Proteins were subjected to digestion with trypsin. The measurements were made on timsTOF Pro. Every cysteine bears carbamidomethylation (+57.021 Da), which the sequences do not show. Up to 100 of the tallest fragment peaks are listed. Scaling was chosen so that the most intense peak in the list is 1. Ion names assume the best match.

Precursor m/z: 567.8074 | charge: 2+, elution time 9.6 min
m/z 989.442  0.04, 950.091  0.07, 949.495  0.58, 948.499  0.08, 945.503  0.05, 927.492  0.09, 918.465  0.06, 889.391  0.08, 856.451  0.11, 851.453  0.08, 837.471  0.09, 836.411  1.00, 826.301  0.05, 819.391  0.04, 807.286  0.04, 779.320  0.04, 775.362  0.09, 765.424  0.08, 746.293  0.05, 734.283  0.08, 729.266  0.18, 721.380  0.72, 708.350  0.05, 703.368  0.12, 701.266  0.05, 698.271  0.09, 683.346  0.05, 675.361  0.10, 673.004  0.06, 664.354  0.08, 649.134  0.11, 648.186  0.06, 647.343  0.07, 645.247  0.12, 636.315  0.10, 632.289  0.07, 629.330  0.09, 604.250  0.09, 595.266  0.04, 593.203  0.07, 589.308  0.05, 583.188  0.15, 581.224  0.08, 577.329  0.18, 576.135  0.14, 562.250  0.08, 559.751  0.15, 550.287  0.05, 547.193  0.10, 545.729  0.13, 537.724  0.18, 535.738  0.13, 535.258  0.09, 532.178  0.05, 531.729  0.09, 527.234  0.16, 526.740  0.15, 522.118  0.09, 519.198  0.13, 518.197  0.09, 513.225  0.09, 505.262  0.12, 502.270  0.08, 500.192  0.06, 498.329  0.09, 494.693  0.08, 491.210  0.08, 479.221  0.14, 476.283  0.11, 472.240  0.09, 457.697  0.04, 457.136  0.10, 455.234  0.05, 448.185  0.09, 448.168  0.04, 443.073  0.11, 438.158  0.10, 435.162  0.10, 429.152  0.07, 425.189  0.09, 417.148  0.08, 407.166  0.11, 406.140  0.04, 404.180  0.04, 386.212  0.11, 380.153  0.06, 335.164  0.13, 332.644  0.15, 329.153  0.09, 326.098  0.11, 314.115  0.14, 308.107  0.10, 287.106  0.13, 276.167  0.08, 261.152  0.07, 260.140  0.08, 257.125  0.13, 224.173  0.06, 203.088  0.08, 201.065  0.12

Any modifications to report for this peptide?
The answer is no.

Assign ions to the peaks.
276.167 y(2)
476.283 y(4)
577.329 y(5)
664.354 y(6)
721.380 y(7)
836.411 y(8)
949.495 y(9)
647.343 y(6)-NH3
703.368 y(7)-H2O
819.391 y(8)-NH3
472.240 b(10)-NH3^2

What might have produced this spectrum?
GKLDGSTSLTR - 0.99

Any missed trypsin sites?
Count: 1. Location: after K2.

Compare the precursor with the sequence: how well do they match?
The calculated m/z comes out at 567.8093, for an error of -3.3 ppm.

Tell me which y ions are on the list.
y2, y4, y5, y6, y7, y8 and y9.